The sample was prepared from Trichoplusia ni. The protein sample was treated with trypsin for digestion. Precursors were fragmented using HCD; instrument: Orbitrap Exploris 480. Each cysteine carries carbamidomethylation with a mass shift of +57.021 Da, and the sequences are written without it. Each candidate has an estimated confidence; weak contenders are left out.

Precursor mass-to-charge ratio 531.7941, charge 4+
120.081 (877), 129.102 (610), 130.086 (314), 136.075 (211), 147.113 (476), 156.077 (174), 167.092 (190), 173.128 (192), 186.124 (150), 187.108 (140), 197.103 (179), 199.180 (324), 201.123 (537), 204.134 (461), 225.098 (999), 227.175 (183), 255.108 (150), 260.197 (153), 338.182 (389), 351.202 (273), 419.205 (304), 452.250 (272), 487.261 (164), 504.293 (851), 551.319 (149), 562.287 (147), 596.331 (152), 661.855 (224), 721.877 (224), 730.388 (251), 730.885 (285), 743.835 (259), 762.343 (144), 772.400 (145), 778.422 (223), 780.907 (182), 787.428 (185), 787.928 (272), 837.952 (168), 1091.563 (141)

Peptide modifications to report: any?
The answer is no.

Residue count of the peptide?
19 residues.

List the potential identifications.
SHILLTHNDRTATLVTFGK (very high, 99%)

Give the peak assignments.
225.098 is b2; 120.081 is immonium F; 129.102 is y1-H2O; 201.123 is VT internal; 147.113 is y1; 204.134 is y2; 338.182 is b3; 199.180 is IL-CO internal; 130.086 is y1-NH3; 730.885 is b13++; 351.202 is y3; 452.250 is y4; 787.928 is b14++ isotope; 730.388 is y13++; 721.877 is b13-H2O++; 661.855 is y12++; 778.422 is b14-H2O++; 173.128 is VT-CO internal; 787.428 is b14++; 227.175 is IL internal; 780.907 is y14++; 197.103 is a2; 487.261 is y13+++; 596.331 is y16+++; 186.124 is y2-H2O; 551.319 is y5; 772.400 is y14-NH3++; 187.108 is y2-NH3

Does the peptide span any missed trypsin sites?
1, located after R10.

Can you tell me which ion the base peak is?
m/z 225.098 represents b2, namely the first 2 residues (SH), charge 1+.

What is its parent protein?
WD repeat-containing and planar cell polarity effector protein fritz isoform X1 (LOC113497309, A0A7E5VW95), residues 131 to 149.